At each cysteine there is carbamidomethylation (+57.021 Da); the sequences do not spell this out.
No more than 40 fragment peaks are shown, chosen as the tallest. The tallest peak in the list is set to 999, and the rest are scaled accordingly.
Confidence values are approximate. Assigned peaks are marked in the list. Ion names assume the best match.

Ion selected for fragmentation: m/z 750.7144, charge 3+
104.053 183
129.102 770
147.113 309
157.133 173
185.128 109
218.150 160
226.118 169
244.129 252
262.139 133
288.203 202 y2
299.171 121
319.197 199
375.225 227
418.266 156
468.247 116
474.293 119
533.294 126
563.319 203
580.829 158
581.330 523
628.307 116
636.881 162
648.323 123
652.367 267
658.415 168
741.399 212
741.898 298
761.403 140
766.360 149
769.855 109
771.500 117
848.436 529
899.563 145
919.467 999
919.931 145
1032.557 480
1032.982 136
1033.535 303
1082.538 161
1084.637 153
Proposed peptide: [Gln->pyro-Glu]-QVLKDGDINKDYFTQVDIR (weak, 60%); alternatively ESNSSSELIATSTLDQVLLDK (very weak, 5%)
Further peaks fit a co-eluting peptide: LGMNGQQIALVLDK, charge 2, m/z 750.42; its peaks: y1 147.113; y2 262.139; y3 375.225; y4 474.293; y6 658.415; y7 771.500; y10 1084.637

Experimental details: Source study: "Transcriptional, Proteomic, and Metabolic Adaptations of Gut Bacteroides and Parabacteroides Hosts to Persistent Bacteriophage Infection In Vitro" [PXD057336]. Protein digestion was performed with trypsin. Setup: Orbitrap Exploris 480, HCD.